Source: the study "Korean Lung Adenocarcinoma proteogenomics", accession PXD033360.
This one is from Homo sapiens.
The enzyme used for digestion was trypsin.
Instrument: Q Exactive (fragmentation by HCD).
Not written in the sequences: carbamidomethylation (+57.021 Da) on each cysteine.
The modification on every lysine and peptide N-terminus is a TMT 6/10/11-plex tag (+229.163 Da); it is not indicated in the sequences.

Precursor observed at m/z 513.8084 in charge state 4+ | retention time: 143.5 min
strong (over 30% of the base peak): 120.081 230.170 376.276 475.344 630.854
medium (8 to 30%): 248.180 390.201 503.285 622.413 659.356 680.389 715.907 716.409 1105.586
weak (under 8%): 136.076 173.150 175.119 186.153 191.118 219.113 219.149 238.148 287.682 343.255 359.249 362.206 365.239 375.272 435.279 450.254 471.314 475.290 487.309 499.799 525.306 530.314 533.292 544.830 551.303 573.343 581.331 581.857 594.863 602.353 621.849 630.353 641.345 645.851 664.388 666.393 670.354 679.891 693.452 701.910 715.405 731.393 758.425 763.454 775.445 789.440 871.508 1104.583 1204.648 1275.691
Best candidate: CLVEKGDVAFVK (confidence 0.99)
PTMs: only the fixed ones
Molecular formula: C85[13C]12H161N18[15N]3O24S
Monoisotopic mass: 2051.2058 Da
Error: -0.6 ppm
Backbone bonds with an ion: 11 of 11
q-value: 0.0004
Stretches of unproven order: none
Peaks accounted for: y1+ 376.276, y2+ 475.344, y3+ 622.413, y4+ 693.452, b1+ 390.201, b2+ 503.285, b3+ 602.353, b4+ 731.393, b5++ 544.830, b6++ 573.343, b7++ 630.854, b8++ 680.389, b9++ 715.907, b10++ 789.440, y1-NH3+ 359.249, b7-H2O++ 621.849, a1+ 362.206, a2+ 475.290, internal-AF-CO 191.118, internal-AF 219.113, internal-EK 487.309, internal-KGD 530.314, internal-EKGD 659.356, imm F 120.081, intact tag 230.170, b9++ M+1 716.409